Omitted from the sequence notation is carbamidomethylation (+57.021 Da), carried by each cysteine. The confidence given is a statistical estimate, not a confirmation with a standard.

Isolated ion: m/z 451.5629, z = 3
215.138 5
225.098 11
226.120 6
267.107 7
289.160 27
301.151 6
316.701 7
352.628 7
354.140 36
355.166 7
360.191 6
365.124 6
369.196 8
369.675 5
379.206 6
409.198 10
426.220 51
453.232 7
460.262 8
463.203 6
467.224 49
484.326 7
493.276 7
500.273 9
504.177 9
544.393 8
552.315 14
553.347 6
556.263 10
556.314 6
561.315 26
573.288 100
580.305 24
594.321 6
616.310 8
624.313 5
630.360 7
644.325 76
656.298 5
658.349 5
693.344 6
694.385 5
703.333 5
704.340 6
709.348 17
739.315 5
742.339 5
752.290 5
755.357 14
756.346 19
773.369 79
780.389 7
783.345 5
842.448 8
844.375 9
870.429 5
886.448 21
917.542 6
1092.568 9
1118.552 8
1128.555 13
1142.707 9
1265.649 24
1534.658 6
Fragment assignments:
b2: 225.098
HE internal: 267.107
y2: 289.160
b3: 354.140
y3-NH3: 409.198
y3: 426.220
b4: 467.224
HELL internal: 493.276
y8++: 500.273
a5: 552.315
y4-NH3: 556.263
y4: 573.288
b5: 580.305
y10-H2O++: 624.313
y5: 644.325
b6: 709.348
y6-H2O: 755.357
y6-NH3: 756.346
y6: 773.369
b7: 780.389
y7: 886.448
y10: 1265.649
Leading candidate: SHELLEAFHNR 99%
Formula: C59H89N19O18
Mass error: +2.6 ppm
Peptide ends: one end was not made by the enzyme
Order taken from the database: N10-R11

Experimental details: Species: Mus musculus. The sample: treatment: proximity-dependent biotinylation of Lima1 interactors; extract: anti-biotin antibody enrichment of biotinylated peptides. Digested with trypsin. Instrument for these spectra: timsTOF Pro. Peaks come from MaxQuant's processed lists, in which most multiply charged fragments are given as 1+.